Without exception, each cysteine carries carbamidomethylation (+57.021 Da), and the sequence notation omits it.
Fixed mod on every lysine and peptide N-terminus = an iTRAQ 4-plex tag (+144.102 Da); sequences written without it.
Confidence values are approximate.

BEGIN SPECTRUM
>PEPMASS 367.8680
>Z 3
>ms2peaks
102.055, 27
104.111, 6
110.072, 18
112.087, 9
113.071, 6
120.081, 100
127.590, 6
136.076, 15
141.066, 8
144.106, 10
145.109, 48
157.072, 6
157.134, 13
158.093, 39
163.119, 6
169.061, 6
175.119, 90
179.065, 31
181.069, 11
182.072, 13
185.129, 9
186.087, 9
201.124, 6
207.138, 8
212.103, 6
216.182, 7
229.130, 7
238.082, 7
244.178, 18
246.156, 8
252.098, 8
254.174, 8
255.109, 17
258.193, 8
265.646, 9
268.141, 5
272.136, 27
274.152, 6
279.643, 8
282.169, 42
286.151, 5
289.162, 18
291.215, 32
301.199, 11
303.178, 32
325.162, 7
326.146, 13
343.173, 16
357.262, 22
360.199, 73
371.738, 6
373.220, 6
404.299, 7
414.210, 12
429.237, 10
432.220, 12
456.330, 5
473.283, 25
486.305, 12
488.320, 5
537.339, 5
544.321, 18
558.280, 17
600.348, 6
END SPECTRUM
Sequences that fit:
1. HFEALANR (confidence 99%)
Elemental formula: C46[13C]3H76N15[15N]O13
Precursor mass error: -2.5 ppm
Share of listed intensity explained: 59%
Protein match: Protein transport protein Sec23A (Sec23a, Q01405)
Protein's organism: Mus musculus
Peaks accounted for: 102.055 = E immonium | 110.072 = H immonium | 112.087 = R-NH3 immonium | 120.081 = F immonium | 145.109 = intact tag | 157.134 = int(AL-CO) | 158.093 = y1-NH3 | 175.119 = y1 | 185.129 = int(AL) | 186.087 = int(AN) | 254.174 = a1 | 272.136 = y2-NH3 | 279.643 = b3^2 | 282.169 = b1 | 289.162 = y2 | 343.173 = y3-NH3 | 360.199 = y3 | 429.237 = b2 | 473.283 = y4 | 544.321 = y5 | 558.280 = b3

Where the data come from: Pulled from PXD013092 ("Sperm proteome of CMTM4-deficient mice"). The analysed material came from Mus musculus. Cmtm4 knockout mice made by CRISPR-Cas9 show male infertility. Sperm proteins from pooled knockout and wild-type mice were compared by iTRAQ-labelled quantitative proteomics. Experimental condition: material: sperm; itraq mix: Cmtm4 knockout and wild type. Protease: trypsin. Mass spectrometer used: Q Exactive.